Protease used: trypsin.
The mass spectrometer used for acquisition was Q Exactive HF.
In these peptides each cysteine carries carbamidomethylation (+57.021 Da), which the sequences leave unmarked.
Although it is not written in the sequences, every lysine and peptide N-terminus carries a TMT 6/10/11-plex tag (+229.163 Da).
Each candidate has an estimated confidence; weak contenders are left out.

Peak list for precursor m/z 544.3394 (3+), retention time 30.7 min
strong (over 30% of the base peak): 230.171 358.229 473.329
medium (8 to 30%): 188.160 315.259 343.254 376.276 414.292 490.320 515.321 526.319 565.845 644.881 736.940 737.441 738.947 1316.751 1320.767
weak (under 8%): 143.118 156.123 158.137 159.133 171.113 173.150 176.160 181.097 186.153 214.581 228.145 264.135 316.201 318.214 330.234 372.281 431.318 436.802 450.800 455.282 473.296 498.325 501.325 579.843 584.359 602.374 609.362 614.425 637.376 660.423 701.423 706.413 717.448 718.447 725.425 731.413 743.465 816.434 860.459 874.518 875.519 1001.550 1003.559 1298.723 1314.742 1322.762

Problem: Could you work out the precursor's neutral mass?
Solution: M = (m/z − 1.00728) × 3 = 1629.996 Da.

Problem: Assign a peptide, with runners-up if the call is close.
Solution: {"LAKEEEPK": "99%"}

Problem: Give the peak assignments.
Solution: whole tag 230.171 | y2 473.329 | y1 376.276 | b1 343.254 | b5^2+ 515.321 | y7^2+ 644.881 | b2 414.292 | a1 315.259 | b6^2+ 579.843 | y4 731.413 | y3 602.374 | y5 860.459 | y6^2+ 609.362 | b4^2+ 450.800 | y3-H2O 584.359

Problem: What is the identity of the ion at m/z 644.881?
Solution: m/z 644.881 is y7^2+: the last 7 residues (AKEEEPK), charge 2+.